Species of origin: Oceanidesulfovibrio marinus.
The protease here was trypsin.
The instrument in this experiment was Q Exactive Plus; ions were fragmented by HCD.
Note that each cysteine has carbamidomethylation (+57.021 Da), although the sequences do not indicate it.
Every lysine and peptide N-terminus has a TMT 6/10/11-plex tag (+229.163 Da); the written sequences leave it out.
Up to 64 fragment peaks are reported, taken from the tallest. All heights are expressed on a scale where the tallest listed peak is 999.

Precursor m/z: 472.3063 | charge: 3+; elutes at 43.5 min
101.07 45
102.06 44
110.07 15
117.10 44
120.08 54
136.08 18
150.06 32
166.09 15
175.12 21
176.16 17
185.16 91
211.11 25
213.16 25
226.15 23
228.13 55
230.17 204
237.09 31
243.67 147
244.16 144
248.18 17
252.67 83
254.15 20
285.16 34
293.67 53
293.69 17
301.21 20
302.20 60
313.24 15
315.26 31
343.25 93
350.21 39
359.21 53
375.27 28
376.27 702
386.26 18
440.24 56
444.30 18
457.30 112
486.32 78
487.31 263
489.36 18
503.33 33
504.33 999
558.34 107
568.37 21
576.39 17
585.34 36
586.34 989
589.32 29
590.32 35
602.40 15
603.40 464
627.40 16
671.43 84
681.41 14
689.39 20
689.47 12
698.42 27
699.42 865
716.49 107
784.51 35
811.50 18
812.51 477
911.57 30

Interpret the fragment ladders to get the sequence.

The precursor appears at m/z 472.3063 with charge 3+; its neutral mass is 1413.897 Da.

y series, reading in from the C-terminus, initial value water plus a proton (19.018):
y1 376.27: +357.25 = K(+229.16)
y2 504.33: +128.06 = Q
y3 603.40: +99.07 = V
y4 716.49: +113.09 = L/I
The gap from the last y ion to the whole peptide (MH+) is 698.41, which corresponds to a gap, not read here

Stepping through the b ions from the N-terminus, beginning from a proton (1.007):
b1 343.25: +342.24 = L/I with the terminal +229.16
b2 457.30: +114.05 = N
b3 586.34: +129.04 = E
b4 699.42: +113.08 = L/I
b5 812.51: +113.09 = L/I
b6 911.57: +99.06 = V
Whole peptide (MH+, less water) minus the last b ion: 485.32 = possibly K(+229.16) + Q

INELLVQK matches; calculated mass 1413.896 Da. Note that the steps do not separate L from I.

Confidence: near certain, 99%
Identified fragments: 376.27: y1; 504.33: y2; 252.67: y2^2+; 603.40: y3; 302.20: y3^2+; 716.49: y4; 343.25: b1; 457.30: b2; 586.34: b3; 699.42: b4; 812.51: b5; 911.57: b6; 486.32: y2-H2O; 487.31: y2-NH3; 244.16: y2-NH3^2+; 293.69: y3-NH3^2+; 681.41: b4-H2O; 315.26: a1; 558.34: a3; 671.43: a4; 784.51: a5; 185.16: internal-LV-CO; 213.16: internal-LV; 228.13: internal-VQ; 101.07: imm(Q); 102.06: imm(E); 230.17: whole tag